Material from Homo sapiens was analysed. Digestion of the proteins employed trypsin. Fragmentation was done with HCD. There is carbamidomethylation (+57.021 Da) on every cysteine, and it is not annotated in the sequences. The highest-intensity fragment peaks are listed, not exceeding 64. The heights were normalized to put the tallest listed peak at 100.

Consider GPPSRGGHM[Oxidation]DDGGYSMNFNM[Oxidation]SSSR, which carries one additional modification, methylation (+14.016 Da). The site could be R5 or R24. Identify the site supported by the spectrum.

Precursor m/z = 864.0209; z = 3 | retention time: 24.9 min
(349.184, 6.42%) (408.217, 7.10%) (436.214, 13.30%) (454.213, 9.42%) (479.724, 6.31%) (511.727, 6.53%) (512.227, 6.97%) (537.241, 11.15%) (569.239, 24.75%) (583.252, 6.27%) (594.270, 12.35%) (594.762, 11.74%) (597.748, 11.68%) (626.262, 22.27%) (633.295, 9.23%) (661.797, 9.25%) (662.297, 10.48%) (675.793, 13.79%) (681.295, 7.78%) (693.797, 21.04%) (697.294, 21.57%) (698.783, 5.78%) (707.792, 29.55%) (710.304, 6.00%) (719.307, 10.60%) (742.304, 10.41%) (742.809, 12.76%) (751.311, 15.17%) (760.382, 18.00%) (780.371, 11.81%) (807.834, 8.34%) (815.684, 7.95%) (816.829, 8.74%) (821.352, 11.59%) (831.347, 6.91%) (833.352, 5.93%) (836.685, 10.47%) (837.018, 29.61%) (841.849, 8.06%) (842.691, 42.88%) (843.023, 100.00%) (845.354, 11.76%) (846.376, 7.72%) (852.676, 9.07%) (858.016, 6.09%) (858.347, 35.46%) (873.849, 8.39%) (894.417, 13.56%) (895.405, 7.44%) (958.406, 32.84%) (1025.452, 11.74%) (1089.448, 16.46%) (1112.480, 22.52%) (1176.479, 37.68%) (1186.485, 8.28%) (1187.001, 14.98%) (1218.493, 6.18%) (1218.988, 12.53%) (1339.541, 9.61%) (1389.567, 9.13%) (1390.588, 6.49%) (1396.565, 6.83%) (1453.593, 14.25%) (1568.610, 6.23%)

R5 is the site: GPPSR[Methyl]GGHM[Oxidation]DDGGYSMNFNM[Oxidation]SSSR. Localization to R5 is in line with b14^2+ at 707.792, y8 at 958.406 and y10 at 1176.479; localization to R24 is not.

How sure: 0.99
Interpreted peaks: 349.18 [y3] | 436.21 [y4] | 454.21 [b9^2+] | 511.73 [b10^2+] | 512.23 [b10^2+ isotope] | 569.24 [b11^2+] | 583.25 [y5] | 597.75 [b12^2+] | 626.26 [b13^2+] | 633.30 [y6-64] | 697.29 [y6] | 698.78 [y12^2+] | 707.79 [b14^2+] | 742.30 [b15-18^2+] | 742.81 [b15-18^2+ isotope] | 751.31 [b15^2+] | 760.38 [b8] | 807.83 [b16-18^2+] | 816.83 [b16^2+] | 842.69 [p-64^3+] | 843.02 [p-64^3+ isotope] | 858.02 [p-18^3+] | 858.35 [p-17^3+] | 873.85 [b17^2+] | 958.41 [y8] | 1025.45 [y9-64] | 1089.45 [y9] | 1112.48 [y10-64] | 1176.48 [y10] | 1186.49 [y22-64^2+] | 1218.49 [y22^2+] | 1218.99 [y22^2+ isotope] | 1339.54 [y11] | 1396.57 [y12] | 1453.59 [y13] | 1568.61 [y14]